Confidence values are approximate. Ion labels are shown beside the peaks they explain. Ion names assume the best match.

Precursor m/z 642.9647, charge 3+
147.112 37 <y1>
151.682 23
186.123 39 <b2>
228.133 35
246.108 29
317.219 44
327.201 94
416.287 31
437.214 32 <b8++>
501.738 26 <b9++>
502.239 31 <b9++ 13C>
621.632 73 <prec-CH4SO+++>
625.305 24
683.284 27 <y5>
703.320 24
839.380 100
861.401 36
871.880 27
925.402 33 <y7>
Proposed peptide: GKDAHLNHEELC(+57.02)QTM(+15.99)K
How sure: 90%
Modified residues: carbamidomethylation on C12 and oxidation on M15
Molecular formula: C78H127N25O28S2
Mass error: -0.1 ppm
Backbone bonds with an ion: 5 of 15
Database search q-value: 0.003
Taxon: Nasonia vitripennis
Observed mass: 1925.872 Da
Stretches of unproven order: G1-K2, D3-H8, E10-L11, C12-M15

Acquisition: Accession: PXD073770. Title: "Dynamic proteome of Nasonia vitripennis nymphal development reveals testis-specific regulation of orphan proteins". Taxonomy: Nasonia vitripennis. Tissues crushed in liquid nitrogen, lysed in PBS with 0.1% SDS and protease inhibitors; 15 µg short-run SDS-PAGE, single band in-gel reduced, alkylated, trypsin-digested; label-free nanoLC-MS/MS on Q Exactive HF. Digestion enzyme: trypsin. Recorded on Q Exactive HF.